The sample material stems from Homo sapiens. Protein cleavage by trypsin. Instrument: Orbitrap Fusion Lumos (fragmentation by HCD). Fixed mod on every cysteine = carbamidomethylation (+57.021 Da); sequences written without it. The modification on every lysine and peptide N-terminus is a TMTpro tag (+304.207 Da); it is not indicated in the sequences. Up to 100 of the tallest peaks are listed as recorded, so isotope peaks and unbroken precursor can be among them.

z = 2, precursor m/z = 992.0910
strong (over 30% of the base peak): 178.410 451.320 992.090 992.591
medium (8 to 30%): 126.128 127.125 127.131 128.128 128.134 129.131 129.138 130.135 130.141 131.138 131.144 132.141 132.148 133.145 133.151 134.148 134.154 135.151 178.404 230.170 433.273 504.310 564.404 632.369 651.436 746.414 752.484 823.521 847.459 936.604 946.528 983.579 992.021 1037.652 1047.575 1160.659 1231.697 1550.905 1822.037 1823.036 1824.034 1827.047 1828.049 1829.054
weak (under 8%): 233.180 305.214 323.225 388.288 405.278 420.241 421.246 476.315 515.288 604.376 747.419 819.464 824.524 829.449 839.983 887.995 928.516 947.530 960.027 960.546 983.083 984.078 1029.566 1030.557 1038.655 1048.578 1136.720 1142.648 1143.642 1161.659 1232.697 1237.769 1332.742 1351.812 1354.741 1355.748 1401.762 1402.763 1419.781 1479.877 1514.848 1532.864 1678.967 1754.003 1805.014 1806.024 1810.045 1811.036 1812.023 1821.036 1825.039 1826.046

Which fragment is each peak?
126.128 is reporter ion; 127.125 is reporter ion; 127.131 is reporter ion; 128.128 is reporter ion; 128.134 is reporter ion; 129.131 is reporter ion; 129.138 is reporter ion; 130.135 is reporter ion; 130.141 is reporter ion; 131.138 is reporter ion; 131.144 is reporter ion; 132.141 is reporter ion; 132.148 is reporter ion; 133.145 is reporter ion; 133.151 is reporter ion; 134.148 is reporter ion; 134.154 is reporter ion; 135.151 is reporter ion; 305.214 is tag ion; 405.278 is a1; 433.273 is b1; 451.320 is y1; 476.315 is a2; 504.310 is b2; 564.404 is y2; 604.376 is a3; 632.369 is b3; 651.436 is y3; 746.414 is b4; 747.419 is b4 isotope; 752.484 is y4; 819.464 is a5; 823.521 is y5; 824.524 is y5 isotope; 829.449 is b5-H2O; 847.459 is b5; 928.516 is b6-H2O; 936.604 is y6; 946.528 is b6; 947.530 is b6 isotope; 983.083 is prec-H2O++; 983.579 is prec-NH3++; 984.078 is prec-NH3++ isotope; 992.090 is prec++; 992.591 is prec++ isotope; 1029.566 is b7-H2O; 1030.557 is b7-NH3; 1037.652 is y7; 1038.655 is y7 isotope; 1047.575 is b7; 1048.578 is b7 isotope; 1136.720 is y8; 1142.648 is b8-H2O; 1143.642 is b8-H2O isotope; 1160.659 is b8; 1161.659 is b8 isotope; 1231.697 is b9; 1232.697 is b9 isotope; 1237.769 is y9; 1332.742 is b10; 1351.812 is y10; 1401.762 is b11-H2O; 1402.763 is b11-H2O isotope; 1419.781 is b11; 1479.877 is y11; 1514.848 is b12-H2O; 1532.864 is b12; 1550.905 is y12

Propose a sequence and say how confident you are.
QAQNTVTLATSIK
ID confidence: 99%
Other candidates: none found

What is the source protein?
Citramalyl-CoA lyase, mitochondrial (CLYBL, Q8N0X4), residues 326 to 338.

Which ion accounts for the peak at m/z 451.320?
m/z 451.320 is identified as y1, representing the last residue (K), charge 1+.